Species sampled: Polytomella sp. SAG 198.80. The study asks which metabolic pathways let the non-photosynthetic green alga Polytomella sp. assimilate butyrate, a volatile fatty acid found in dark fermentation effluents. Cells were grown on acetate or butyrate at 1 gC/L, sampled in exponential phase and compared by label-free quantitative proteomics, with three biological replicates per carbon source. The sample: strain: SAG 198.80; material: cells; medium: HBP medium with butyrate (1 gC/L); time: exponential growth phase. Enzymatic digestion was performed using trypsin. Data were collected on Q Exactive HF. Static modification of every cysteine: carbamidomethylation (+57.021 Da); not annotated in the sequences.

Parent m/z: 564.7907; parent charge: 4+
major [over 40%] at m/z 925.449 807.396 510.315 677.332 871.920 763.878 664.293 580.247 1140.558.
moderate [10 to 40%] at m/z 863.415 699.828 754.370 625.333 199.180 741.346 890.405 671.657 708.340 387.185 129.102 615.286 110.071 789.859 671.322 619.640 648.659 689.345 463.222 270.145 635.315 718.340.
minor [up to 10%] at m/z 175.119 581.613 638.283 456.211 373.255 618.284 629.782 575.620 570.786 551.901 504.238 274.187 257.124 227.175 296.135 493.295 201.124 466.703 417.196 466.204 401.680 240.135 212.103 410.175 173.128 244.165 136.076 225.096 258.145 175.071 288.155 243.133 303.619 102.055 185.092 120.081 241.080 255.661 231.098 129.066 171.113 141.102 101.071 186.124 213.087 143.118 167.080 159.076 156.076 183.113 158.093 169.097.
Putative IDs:
1) IISSIESKEESKGNEDHVVR: high
Mods: none
Theoretical neutral mass: 2255.1394 Da
Precursor mass error: -2.5 ppm
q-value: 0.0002
Precursor neutral mass: 2255.134 Da
Order taken from the database: S3-I5, S11-K12, G13-N14
Assignments:
925.449  y8
807.396  y14 2+
510.315  y4
677.332  y18 3+
871.920  y15 2+
763.878  y13 2+
1140.558  y10
863.415  y15-NH3 2+
699.828  y12 2+
754.370  y6
625.333  y5
199.180  a2
387.185  internal KEE
110.071  H immonium
463.222  y8 2+
270.145  internal ISS-H2O
635.315  y11 2+
175.119  y1
581.613  y15 3+
373.255  y3
570.786  y10 2+
274.187  y2
227.175  b2
493.295  y4-NH3
201.124  internal IS
417.196  internal SSIE
240.135  internal KE-H2O
173.128  internal IS-CO
258.145  internal KE
175.071  internal SS
288.155  internal ISS
243.133  internal IE
102.055  E immonium
255.661  y4 2+
186.124  internal KG
183.113  internal IS-H2O
158.093  y1-NH3